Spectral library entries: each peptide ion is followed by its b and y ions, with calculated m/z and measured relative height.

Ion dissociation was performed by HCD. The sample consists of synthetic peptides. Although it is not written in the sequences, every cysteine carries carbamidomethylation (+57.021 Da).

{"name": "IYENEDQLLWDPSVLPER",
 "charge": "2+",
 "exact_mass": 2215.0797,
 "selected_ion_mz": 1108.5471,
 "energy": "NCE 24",
 "data": [[797.45,1000,"y_7"],[912.48,790,"y_8"],[401.21,771,"y_3"],[1098.56,657,"y_9"],[514.30,459,"y_4"],[1211.64,426,"y_10"],[1005.45,281,"b_8"],[1118.54,247,"b_9"],[1324.73,155,"y_11"],[892.37,150,"b_7"],[1419.64,146,"b_11"],[1304.62,132,"b_10"],[1567.81,79,"y_13"],[764.31,71,"b_6"],[277.15,70,"b_2"],[175.12,62,"y_1"],[649.28,61,"b_5"],[1815.88,53,"b_15"],[1452.78,51,"y_12"],[1696.85,38,"y_14"],[700.40,37,"y_6"],[1702.80,36,"b_14"],[406.20,33,"b_3"],[613.37,32,"y_5"],[520.24,30,"b_4"],[1810.90,17,"y_15"],[1516.70,13,"b_12"],[905.95,11,"y_15^2"],[304.16,11,"y_2"],[1939.94,10,"y_16"]]}

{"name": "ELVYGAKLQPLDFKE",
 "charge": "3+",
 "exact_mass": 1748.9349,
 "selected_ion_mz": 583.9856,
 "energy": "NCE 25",
 "data": [[704.88,1000,"y_12^2"],[623.35,600,"y_11^2"],[754.41,452,"y_13^2"],[243.13,342,"b_2"],[748.39,306,"y_6"],[374.70,158,"y_6^2"],[423.22,137,"y_3"],[342.20,89,"b_3"],[538.25,66,"y_4"],[594.83,53,"y_10^2"],[559.32,43,"y_9^2"],[276.16,39,"y_2"],[326.17,22,"y_5^2"],[989.53,21,"y_8"],[651.33,20,"y_5"],[876.45,18,"y_7"],[148.06,16,"y_1"],[810.95,11,"y_14^2"],[1002.56,10,"b_9"],[874.50,8,"b_8"],[505.27,8,"b_4"],[1245.68,5,"y_11"],[437.76,4,"b_8^2"],[1117.63,4,"y_9"],[501.78,4,"b_9^2"],[438.73,3,"y_7^2"],[1188.66,2,"y_10"],[562.29,1,"b_5"]]}

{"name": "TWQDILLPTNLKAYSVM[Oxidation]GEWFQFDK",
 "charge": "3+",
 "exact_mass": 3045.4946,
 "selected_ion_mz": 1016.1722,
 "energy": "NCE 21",
 "data": [[1089.02,1000,"y_18^2"],[1202.11,499,"y_20^2"],[1145.56,406,"y_19^2"],[870.47,248,"b_7"],[757.39,238,"b_6"],[644.30,211,"b_5"],[288.13,205,"b_2"],[1380.19,195,"y_23^2"],[1316.16,162,"y_22^2"],[531.22,145,"b_4"],[416.19,93,"b_3"],[1258.65,75,"y_21^2"],[1056.48,44,"y_8"],[1389.61,35,"y_11"],[409.21,27,"y_3"],[876.41,24,"y_14^2"],[147.11,23,"y_1"]]}

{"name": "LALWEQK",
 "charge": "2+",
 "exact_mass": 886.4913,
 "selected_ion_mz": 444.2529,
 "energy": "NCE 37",
 "data": [[185.13,1000,"b_2"],[590.29,944,"y_4"],[275.17,700,"y_2"],[703.38,459,"y_5"],[404.21,427,"y_3"],[774.41,427,"y_6"],[147.11,333,"y_1"],[298.21,19,"b_3"],[484.29,14,"b_4"]]}

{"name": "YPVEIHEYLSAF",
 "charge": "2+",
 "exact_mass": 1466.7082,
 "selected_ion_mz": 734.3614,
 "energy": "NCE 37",
 "data": [[166.09,1000,"y_1"],[868.42,592,"b_7"],[434.71,535,"b_7^2"],[739.38,268,"b_6"],[261.12,236,"b_2"],[237.12,223,"y_2"],[1031.48,195,"b_8"],[489.23,185,"b_4"],[370.19,165,"b_6^2"],[602.32,131,"b_5"],[516.25,121,"b_8^2"],[360.19,57,"b_3"]]}

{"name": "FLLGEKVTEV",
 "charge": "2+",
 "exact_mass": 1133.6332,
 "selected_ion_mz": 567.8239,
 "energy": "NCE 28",
 "data": [[874.49,1000,"y_8"],[261.16,891,"b_2"],[761.40,562,"y_7"],[118.09,145,"y_1"],[1017.56,125,"b_9"],[888.52,103,"b_8"],[575.34,88,"y_5"],[787.47,88,"b_7"],[704.38,74,"y_6"],[987.57,72,"y_9"],[374.24,56,"b_3"],[437.75,49,"y_8^2"],[247.13,32,"y_2"],[348.18,32,"y_3"],[560.31,25,"b_5"],[688.40,22,"b_6"],[431.27,16,"b_4"],[494.29,15,"y_9^2"],[444.76,6,"b_8^2"]]}

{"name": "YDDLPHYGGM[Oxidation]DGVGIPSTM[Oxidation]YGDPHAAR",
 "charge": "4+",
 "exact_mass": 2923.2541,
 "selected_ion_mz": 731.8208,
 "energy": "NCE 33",
 "data": [[551.30,1000,"y_5"],[659.80,926,"y_12^2"],[276.16,304,"y_5^2"],[394.12,302,"b_3"],[723.35,240,"y_7"],[886.42,219,"y_8"],[279.10,137,"b_2"],[175.12,124,"y_1"],[317.19,124,"y_3"],[567.75,118,"y_10^2"],[440.20,80,"y_12^3"],[1493.60,78,"b_14"],[669.26,77,"b_12^2"],[1318.58,77,"y_12"],[246.16,76,"y_2"],[1337.51,75,"b_12"],[611.27,71,"y_11^2"],[1033.45,63,"y_9"],[454.25,63,"y_4"],[666.33,53,"y_6"],[517.23,52,"y_9^2"],[904.38,50,"b_7"],[741.32,47,"b_6"],[1134.50,41,"y_10"],[227.63,38,"y_4^2"],[507.21,37,"b_4"],[1221.53,31,"y_11"],[1436.58,26,"b_13"],[443.71,25,"y_8^2"],[1101.46,25,"b_20^2"],[1606.68,25,"b_15"],[747.30,24,"b_14^2"],[716.34,21,"y_13^2"],[640.75,18,"b_11^2"]]}